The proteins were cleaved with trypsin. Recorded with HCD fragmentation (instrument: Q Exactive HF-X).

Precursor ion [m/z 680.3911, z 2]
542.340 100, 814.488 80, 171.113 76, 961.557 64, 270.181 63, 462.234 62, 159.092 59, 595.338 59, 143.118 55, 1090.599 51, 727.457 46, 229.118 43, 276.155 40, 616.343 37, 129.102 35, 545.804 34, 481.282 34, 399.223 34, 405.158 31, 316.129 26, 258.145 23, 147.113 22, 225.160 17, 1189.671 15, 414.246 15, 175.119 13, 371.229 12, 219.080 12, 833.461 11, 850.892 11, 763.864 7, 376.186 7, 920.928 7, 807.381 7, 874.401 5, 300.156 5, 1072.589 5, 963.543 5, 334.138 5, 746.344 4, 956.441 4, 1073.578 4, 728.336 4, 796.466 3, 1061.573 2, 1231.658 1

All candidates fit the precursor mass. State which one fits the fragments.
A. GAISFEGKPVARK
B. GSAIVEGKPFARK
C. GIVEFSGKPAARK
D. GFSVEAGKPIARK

Answer: C
Matched b and y ions by option: 1 for A, 1 for B, 13 for C and 1 for D.

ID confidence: 99%
Peak identities: 542.340 is y5+; 814.488 is y8+; 171.113 is b2+; 961.557 is y9+; 270.181 is b3+; 595.338 is y11++; 143.118 is a2+; 1090.599 is y10+; 727.457 is y7+; 229.118 is VE internal; 129.102 is y1-H2O+; 545.804 is y10++; 481.282 is y9++; 399.223 is b4+; 147.113 is y1+; 1189.671 is y11+; 371.229 is a4+; 376.186 is VEF internal; 1072.589 is y10-H2O+; 1073.578 is y10-NH3+